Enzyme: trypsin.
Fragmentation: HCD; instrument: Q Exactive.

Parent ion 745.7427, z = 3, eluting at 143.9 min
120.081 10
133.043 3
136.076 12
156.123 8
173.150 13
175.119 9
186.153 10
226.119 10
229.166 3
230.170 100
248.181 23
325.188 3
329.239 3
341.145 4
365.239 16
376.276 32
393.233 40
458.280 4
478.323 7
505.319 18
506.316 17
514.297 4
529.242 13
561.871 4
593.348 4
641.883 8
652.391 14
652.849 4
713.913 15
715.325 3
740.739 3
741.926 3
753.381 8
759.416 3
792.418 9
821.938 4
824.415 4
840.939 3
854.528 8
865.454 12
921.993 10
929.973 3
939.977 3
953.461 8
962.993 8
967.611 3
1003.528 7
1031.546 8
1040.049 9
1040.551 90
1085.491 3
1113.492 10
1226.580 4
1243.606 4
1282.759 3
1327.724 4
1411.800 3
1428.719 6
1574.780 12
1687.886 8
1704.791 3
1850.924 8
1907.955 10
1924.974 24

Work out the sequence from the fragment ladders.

Precursor m/z = 745.7427, charge = 3+, neutral mass = 2234.206 Da.

y series, read from the C-terminus, beginning at water plus a proton (19.018):
y1 376.276: +357.258 = K(+229.16)
y2 505.319: +129.043 = E
y3 652.391: +147.072 = F
y ion 1282.759: +630.368 = a stretch of undetermined residues
y ion 1411.800: +129.041 = E
The whole peptide (MH+) lies 823.41 above the last y ion, matching a stretch of undetermined residues

b series, N-terminal residue first, counted from a proton (1.007):
b1 393.233: +392.226 = Y with the terminal +229.16
b2 506.316: +113.083 = L/I
b3 593.348: +87.032 = S
b4 753.381: +160.033 = C(+57.02)
b5 824.415: +71.034 = A
b6 953.461: +129.046 = E
b7 1113.492: +160.031 = C(+57.02)
b8 1226.580: +113.088 = L/I

b 1226.580 plus y 652.391 differs from the neutral mass plus two protons by 357.25 = K(+229.16)

We match the spectrum to [+229.1629]-YISC[+57.0215]AEC[+57.0215]LK[+229.1629]FEK[+229.1629], calculated mass 2234.205 Da. These steps cannot tell L from I.

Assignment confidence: 0.99
Fragment annotation:
- 376.28: y1
- 505.32: y2
- 652.39: y3
- 561.87: y5++
- 1282.76: y6
- 641.88: y6++
- 1411.80: y7
- 741.93: y8++
- 821.94: y9++
- 865.45: y10++
- 921.99: y11++
- 393.23: b1
- 506.32: b2
- 593.35: b3
- 753.38: b4
- 824.42: b5
- 953.46: b6
- 1113.49: b7
- 1226.58: b8
- 792.42: b9++
- 365.24: a1
- 478.32: a2
- 1085.49: a7
- 120.08: imm F
- 133.04: imm C(cam)
- 136.08: imm Y
- 230.17: tag ion